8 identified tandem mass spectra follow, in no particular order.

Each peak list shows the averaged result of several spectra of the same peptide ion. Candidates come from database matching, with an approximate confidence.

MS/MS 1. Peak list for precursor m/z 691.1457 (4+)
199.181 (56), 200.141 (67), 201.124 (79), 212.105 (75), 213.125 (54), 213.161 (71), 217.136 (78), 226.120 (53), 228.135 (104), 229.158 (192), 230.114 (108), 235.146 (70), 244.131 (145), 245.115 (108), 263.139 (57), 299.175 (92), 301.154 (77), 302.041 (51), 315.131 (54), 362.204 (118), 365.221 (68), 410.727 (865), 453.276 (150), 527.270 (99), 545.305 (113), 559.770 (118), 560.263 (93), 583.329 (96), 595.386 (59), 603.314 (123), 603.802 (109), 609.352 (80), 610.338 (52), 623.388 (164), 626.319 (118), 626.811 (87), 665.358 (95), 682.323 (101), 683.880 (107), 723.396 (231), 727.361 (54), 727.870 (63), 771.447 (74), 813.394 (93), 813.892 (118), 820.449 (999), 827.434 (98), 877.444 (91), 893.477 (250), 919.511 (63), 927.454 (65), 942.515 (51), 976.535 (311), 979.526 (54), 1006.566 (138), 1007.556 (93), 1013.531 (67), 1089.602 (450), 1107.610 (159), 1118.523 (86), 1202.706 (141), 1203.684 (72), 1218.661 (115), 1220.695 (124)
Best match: IVSLHDLDITIPLIELGVPPVASHGR (prob. 99%)
Theoretical neutral mass: 2760.5538 Da
Matched intensity: 59%
Assignments:
820.45: y8
410.73: y8^2+
1089.60: y11
976.54: y10
893.48: b8
723.40: y7
623.39: internal PLIELG
1107.61: b10
453.28: internal PLIE
1202.71: b11-H2O
1006.57: b9
1220.70: b11
362.20: y7^2+
1218.66: y12
545.31: y11^2+
527.27: y5
665.36: b6
1007.56: b9 M+1
201.12: internal SL
771.45: y15^2+
213.16: b2
365.22: internal PPVA
919.51: y9

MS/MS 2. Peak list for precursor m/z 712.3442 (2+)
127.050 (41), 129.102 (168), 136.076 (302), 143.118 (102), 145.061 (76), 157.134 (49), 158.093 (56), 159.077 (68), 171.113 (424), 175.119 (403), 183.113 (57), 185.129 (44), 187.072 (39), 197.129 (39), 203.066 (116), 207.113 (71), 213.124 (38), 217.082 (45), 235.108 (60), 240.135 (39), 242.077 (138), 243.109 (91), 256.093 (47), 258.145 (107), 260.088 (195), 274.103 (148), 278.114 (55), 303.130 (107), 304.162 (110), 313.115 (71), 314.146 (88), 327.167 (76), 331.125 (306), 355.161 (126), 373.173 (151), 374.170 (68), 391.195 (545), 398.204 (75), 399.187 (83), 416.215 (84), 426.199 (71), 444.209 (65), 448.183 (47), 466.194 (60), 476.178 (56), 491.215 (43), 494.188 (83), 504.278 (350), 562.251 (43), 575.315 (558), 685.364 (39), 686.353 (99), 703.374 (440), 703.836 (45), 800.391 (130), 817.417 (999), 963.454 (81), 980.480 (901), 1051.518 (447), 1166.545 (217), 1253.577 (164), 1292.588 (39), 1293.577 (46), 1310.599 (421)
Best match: IGSDAYNQALSER (prob. 99%)
Theoretical neutral mass: 1422.6739 Da
Matched intensity: 90%
Assignments:
817.42: y7
980.48: y8
575.32: y5
391.20: y3
1051.52: y9
703.37: y6
171.11: b2
1310.60: y12
175.12: y1
504.28: y4
331.13: internal GSDA
136.08: immonium Y
1166.55: y10
260.09: internal GSD
1253.58: y11
373.17: b4
274.10: internal SDA
242.08: internal GSD-H2O
800.39: y7-NH3
355.16: b4-H2O
203.07: internal SD
304.16: y2
258.15: b3
143.12: a2
686.35: y6-NH3
243.11: internal NQ
314.15: internal NQA
416.22: a5
963.45: y8-NH3
145.06: internal GS
426.20: b5-H2O
207.11: internal AY-CO
374.17: y3-NH3
159.08: internal DA-CO
444.21: b5
235.11: internal AY
158.09: y1-NH3
278.11: internal YN
157.13: internal AL-CO
256.09: internal SDA-H2O
1293.58: y12-NH3
217.08: internal SE
703.84: prec-NH3^2+
185.13: internal AL
127.05: internal GS-H2O
1292.59: y12-H2O
685.36: y6-H2O
187.07: internal DA
240.14: b3-H2O

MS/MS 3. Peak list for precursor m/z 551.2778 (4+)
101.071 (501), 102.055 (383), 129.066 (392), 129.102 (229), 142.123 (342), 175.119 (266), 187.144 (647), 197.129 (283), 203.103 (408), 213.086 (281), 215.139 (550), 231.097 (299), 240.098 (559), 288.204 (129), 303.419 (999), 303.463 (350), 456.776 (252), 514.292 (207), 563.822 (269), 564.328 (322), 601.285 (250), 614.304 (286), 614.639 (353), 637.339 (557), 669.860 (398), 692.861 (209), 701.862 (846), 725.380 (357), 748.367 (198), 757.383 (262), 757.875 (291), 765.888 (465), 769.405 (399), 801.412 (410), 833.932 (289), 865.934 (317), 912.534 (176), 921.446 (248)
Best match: ITEQEAQEM(ox)VDHLVM(ox)KLR (prob. 99%)
Theoretical neutral mass: 2201.0820 Da
Matched intensity: 71%
Protein match: Formate acetyltransferase 1 (pflB, P09373)
Assignments:
701.86: y11^2+
187.14: a2
637.34: y10^2+
215.14: b2
101.07: immonium Q
765.89: y12^2+
801.41: y13^2+
203.10: internal TE-CO
769.41: y13-CH4SO^2+
669.86: y11-CH4SO^2+
102.06: immonium E
564.33: y9^2+ M+1
865.93: y14^2+
231.10: internal TE
757.88: y12-NH3^2+ M+1
833.93: y14-CH4SO^2+
197.13: b2-H2O
213.09: internal TE-H2O
563.82: y9^2+
175.12: y1
757.38: y12-NH3^2+
456.78: y7^2+
601.29: b5
921.45: y15-NH3^2+
692.86: y11-H2O^2+
514.29: y8^2+
912.53: y7
288.20: y2

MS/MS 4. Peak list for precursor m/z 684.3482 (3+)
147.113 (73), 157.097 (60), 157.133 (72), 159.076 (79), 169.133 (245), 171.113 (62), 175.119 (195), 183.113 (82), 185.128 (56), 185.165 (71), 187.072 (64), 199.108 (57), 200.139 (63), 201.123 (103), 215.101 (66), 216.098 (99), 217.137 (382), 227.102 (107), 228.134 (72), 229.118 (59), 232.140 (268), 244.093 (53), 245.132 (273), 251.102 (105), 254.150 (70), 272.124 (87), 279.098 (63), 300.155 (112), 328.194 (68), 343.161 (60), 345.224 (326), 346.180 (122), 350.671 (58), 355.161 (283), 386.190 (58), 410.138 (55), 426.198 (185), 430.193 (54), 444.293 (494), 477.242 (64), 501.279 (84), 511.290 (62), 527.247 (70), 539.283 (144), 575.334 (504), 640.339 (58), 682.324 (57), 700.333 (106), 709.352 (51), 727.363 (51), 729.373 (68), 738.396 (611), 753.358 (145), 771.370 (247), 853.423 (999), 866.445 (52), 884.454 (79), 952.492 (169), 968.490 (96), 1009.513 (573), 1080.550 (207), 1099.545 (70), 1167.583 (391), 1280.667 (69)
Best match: IMTPEQALSAGVDYMVIGR (prob. 99%)
Theoretical neutral mass: 2050.0227 Da
Matched intensity: 84%
Protein match: Orotidine 5'-phosphate decarboxylase (pyrF, P08244)
Assignments:
853.42: y7
738.40: y6
1009.51: y9
575.33: y5
444.29: y4
1167.58: y11
217.14: a2
345.22: y3
355.16: internal PEQ
245.13: b2
232.14: y2
771.37: b7
1080.55: y10
175.12: y1
426.20: internal PEQA
952.49: y8
753.36: b7-H2O
539.28: internal PEQAL
346.18: b3
227.10: internal PE
700.33: b6
251.10: internal DY-CO
201.12: internal LS
216.10: internal SAG
272.12: internal GVD
183.11: internal LS-H2O
884.45: b8
159.08: internal SA
157.13: internal AL-CO
228.13: internal AGV
1099.55: b11
1280.67: y12
328.19: y3-NH3
215.10: internal VD
279.10: internal DY
171.11: internal IG
343.16: internal AGVD
157.10: internal GV
199.11: internal TP
682.32: b6-H2O
185.13: internal AL
410.14: internal DYM
866.45: b8-H2O

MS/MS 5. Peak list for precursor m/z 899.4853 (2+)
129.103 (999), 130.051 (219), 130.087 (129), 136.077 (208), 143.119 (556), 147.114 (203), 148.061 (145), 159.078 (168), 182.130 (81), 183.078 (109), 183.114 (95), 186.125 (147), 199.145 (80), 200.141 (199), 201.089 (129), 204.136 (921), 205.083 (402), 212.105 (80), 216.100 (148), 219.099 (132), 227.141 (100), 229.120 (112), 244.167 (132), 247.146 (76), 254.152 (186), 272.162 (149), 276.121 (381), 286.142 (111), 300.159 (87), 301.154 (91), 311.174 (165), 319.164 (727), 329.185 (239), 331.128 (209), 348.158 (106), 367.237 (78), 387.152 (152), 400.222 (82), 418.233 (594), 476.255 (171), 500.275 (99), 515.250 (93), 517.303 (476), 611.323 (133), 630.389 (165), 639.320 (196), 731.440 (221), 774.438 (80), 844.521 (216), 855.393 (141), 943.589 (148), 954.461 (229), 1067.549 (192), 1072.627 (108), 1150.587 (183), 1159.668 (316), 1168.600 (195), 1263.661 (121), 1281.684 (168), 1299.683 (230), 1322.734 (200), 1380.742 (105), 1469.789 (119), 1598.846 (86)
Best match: KAEFYSEVLTIVVDGK (prob. 99%)
Theoretical neutral mass: 1796.9560 Da
Matched intensity: 71%
Protein match: Large ribosomal subunit protein bL25 (rplY, P68919)
Assignments:
129.10: y1-H2O
204.14: y2
319.16: y3
418.23: y4
517.30: y5
1159.67: y11
329.19: b3
954.46: b8
731.44: y7
844.52: y8
136.08: immonium Y
147.11: y1
1322.73: y12
200.14: b2
639.32: b5
1168.60: b10
1067.55: b9
1150.59: b10-H2O
476.26: b4
1281.68: b11
311.17: b3-H2O
630.39: y6
943.59: y9
186.13: y2-H2O
855.39: b7
611.32: a5
201.09: internal AE
130.09: y1-NH3
1263.66: b11-H2O
1469.79: y13
229.12: internal EV
183.08: internal AE-H2O
1072.63: y10
348.16: internal AEF
1380.74: b12
500.28: y5-NH3
183.11: b2-NH3
301.15: y3-H2O
1598.85: y14
400.22: y4-H2O
182.13: b2-H2O
199.15: internal VV

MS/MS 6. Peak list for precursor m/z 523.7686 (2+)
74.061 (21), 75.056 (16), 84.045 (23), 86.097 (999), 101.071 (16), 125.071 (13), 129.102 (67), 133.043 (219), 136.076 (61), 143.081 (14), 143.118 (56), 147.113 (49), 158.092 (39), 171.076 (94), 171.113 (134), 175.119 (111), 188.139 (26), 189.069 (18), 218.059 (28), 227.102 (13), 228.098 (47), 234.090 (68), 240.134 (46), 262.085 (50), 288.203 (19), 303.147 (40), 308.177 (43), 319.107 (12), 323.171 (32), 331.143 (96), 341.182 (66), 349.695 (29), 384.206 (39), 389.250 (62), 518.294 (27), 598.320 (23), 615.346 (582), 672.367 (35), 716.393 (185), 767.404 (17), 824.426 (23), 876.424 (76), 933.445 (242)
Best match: IGC(cam)TPETLR (prob. 99%)
Theoretical neutral mass: 1045.5226 Da
Matched intensity: 82%
Assignments:
86.10: immonium L/I
615.35: y5
933.45: y8
133.04: immonium C(cam)
716.39: y6
171.11: b2
175.12: y1
331.14: b3
876.42: y7
234.09: internal C(cam)T-CO
389.25: y3
143.12: a2
262.09: internal C(cam)T
308.18: y5^2+
303.15: a3
158.09: y1-NH3
349.70: y6-H2O^2+
218.06: internal GC(cam)
518.29: y4
84.05: immonium E-H2O
598.32: y5-NH3
74.06: immonium T
288.20: y2
227.10: internal PE
319.11: internal GC(cam)T

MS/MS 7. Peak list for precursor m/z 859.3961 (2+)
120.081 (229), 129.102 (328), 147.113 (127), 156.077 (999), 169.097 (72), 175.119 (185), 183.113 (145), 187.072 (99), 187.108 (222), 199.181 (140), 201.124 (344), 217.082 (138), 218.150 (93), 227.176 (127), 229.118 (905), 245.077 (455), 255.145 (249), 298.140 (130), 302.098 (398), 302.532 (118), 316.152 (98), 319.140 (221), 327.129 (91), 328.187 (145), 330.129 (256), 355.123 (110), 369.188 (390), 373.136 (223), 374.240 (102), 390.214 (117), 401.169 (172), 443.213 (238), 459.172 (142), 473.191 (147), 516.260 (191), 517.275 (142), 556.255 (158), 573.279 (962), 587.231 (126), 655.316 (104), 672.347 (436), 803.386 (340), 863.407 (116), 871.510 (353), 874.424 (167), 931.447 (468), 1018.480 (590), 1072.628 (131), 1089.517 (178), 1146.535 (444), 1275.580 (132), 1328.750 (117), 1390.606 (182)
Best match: IDVDEGASGAMVGFNVH (prob. 99%)
Theoretical neutral mass: 1716.7777 Da
Matched intensity: 75%
Protein match: UPF0098 protein YbhB (ybhB, P12994)
Assignments:
156.08: y1
573.28: y5
229.12: b2
1018.48: y10
931.45: y9
245.08: internal DE
1146.54: y12
672.35: y6
302.10: internal DEG
369.19: y3
201.12: a2
803.39: y7
330.13: internal DVD
255.15: y2
443.21: b4
120.08: immonium F
373.14: internal DEGA
319.14: internal GFN
516.26: y4
1390.61: y14
1089.52: y11
401.17: internal VDEG
874.42: y8
556.26: y5-NH3
328.19: b3
459.17: internal DVDE
217.08: internal DE-CO
1275.58: y13
655.32: y6-NH3
187.07: internal EG

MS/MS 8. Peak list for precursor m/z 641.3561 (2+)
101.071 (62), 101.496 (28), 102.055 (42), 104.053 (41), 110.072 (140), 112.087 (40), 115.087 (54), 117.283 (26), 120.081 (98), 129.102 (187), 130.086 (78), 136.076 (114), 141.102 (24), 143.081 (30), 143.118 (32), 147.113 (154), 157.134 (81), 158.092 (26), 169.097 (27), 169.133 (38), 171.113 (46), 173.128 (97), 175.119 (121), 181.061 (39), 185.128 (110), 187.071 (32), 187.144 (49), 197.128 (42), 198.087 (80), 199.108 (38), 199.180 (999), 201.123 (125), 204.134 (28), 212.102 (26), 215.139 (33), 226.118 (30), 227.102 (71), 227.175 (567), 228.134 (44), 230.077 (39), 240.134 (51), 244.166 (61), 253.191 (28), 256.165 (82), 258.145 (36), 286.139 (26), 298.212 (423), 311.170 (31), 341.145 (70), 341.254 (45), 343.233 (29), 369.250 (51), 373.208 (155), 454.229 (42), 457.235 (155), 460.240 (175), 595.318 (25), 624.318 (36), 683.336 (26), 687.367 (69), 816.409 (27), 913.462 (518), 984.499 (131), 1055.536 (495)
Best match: IIAAPENISPEK (prob. 99%)
Theoretical neutral mass: 1280.6976 Da
Matched intensity: 78%
Protein match: Chromosome partition protein MukB (mukB, P22523)
Assignments:
199.18: a2
227.18: b2
913.46: y8
1055.54: y10
298.21: b3
129.10: y1-H2O
460.24: y4
457.24: y8^2+
373.21: y3
147.11: y1
984.50: y9
201.12: internal IS
185.13: internal IA
173.13: internal IS-CO
256.17: internal IAA
157.13: internal IA-CO
130.09: y1-NH3
227.10: internal PE
341.15: internal PEN
687.37: y6
115.09: internal AA-CO
369.25: b4
240.13: internal AAP
341.25: a4
228.13: internal NI
454.23: internal PENI
102.06: immonium E
199.11: internal PE-CO
258.15: y2-H2O
143.08: internal AA
169.10: internal AP
816.41: y7
141.10: internal AP-CO

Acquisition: Organism: Escherichia coli. Fragmentation: HCD.